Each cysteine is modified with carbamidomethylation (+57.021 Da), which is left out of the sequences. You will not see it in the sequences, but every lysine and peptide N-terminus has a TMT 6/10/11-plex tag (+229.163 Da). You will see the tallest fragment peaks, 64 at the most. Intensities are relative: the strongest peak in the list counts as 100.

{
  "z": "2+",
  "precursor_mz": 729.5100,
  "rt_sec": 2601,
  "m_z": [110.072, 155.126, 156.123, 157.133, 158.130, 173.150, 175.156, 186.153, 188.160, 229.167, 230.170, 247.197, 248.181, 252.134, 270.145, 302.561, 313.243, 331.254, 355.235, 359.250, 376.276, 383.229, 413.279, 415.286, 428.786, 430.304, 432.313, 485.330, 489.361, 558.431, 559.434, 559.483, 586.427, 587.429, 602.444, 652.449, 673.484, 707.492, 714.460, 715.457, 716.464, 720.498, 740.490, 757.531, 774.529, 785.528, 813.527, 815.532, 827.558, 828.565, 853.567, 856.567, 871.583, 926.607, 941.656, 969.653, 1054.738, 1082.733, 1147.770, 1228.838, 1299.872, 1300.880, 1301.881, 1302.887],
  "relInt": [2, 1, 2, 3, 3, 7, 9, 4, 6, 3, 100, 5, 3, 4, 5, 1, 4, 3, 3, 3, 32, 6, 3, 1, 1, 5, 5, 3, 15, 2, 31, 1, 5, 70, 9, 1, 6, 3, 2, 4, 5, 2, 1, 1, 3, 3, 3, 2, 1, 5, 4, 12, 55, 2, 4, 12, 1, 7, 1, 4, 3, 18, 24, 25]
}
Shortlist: {"KPTALLK": "99%"}
Error: +7.2 ppm
Intensity explained: 68%
Organism: Mus musculus
Neutral mass: 1457.005 Da
Fragment ions: y1 376.276 | y2 489.361 | y3 602.444 | y4 673.484 | y5 774.529 | y6 871.583 | b1 587.429 | b3 785.528 | b4 856.567 | b4++ 428.786 | b5 969.653 | b5++ 485.330 | b6 1082.733 | y1-NH3 359.250 | y6-H2O 853.567 | a1 559.434 | a3 757.531 | a5 941.656 | a6 1054.738 | precursor-H2O++ 720.498 | int PTA-H2O 252.134 | int PTA 270.145 | int PTAL 383.229 | whole tag 230.170

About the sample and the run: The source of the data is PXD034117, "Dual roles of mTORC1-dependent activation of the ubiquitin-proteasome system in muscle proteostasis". The sample was sourced from Mus musculus. Sample details: material: skeletal muscle. Digestion enzyme: trypsin. Instrument = Q Exactive HF.